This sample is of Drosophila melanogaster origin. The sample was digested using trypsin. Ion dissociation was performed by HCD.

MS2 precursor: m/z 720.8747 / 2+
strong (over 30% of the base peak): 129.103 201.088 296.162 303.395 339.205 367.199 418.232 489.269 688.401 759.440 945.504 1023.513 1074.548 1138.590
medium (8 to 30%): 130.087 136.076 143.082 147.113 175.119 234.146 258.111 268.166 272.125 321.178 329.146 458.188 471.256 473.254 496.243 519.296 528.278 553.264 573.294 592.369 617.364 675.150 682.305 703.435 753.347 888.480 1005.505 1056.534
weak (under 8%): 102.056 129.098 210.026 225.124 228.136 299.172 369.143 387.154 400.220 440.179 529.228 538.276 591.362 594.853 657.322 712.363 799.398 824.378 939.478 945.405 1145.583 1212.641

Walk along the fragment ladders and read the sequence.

At charge 2+, a precursor m/z of 720.8747 gives a neutral mass of 1439.735 Da.

y series, C-terminal end first, starting from the mass of water plus a proton (19.018):
y1 147.113: +128.095 = K
y2 234.146: +87.033 = S
y3 321.178: +87.032 = S
y4 418.232: +97.054 = P
y5 489.269: +71.037 = A
y6 617.364: +128.095 = K
y7 688.401: +71.037 = A
y8 759.440: +71.039 = A
y9 888.480: +129.040 = E
y10 945.504: +57.024 = G
y11 1074.548: +129.044 = E
y12 1145.583: +71.035 = A
What remains between the final y ion and the whole peptide (MH+)? 295.16 = unidentified residues

b series | from N-terminus | start H+ (1.007):
b(n) 225.124: +224.117 = unidentified residues
b(n) 296.162: +71.038 = A
b(n) 367.199: +71.037 = A
b(n) 496.243: +129.044 = E
b(n) 553.264: +57.021 = G
b(n) 682.305: +129.041 = E
b(n) 753.347: +71.042 = A
b(n) 824.378: +71.031 = A
b(n) 1023.513: +199.135 = a gap (could be A + K, in either order)

Partial sequence: [gap 224.117]AAEGEAAKAPSSK.

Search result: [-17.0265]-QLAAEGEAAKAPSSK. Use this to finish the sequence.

[-17.0265]-QL accounts for the 224.117 gap (calc. 224.116).
The peptide's calculated mass is 1439.726 Da.

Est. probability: 99%
Ions assigned: 102.056: Imm-E, 129.103: y(1)-H2O, 130.087: y(1)-NH3, 143.082: int AA, 147.113: y(1), 201.088: int AE, 225.124: b(2), 234.146: y(2), 258.111: int AEG, 268.166: a(3), 272.125: int AAE, 296.162: b(3), 321.178: y(3), 329.146: int AAEG, 339.205: a(4), 367.199: b(4), 387.154: int AEGE, 400.220: y(4)-H2O, 418.232: y(4), 471.256: y(5)-H2O, 473.254: y(10)++, 489.269: y(5), 496.243: b(5), 553.264: b(6), 573.294: y(12)++, 617.364: y(6), 682.305: b(7), 688.401: y(7), 712.363: precursor-NH3++, 753.347: b(8), 759.440: y(8), 824.378: b(9), 888.480: y(9), 945.504: y(10), 1005.505: b(11)-H2O, 1023.513: b(11), 1056.534: y(11)-H2O, 1074.548: y(11), 1145.583: y(12)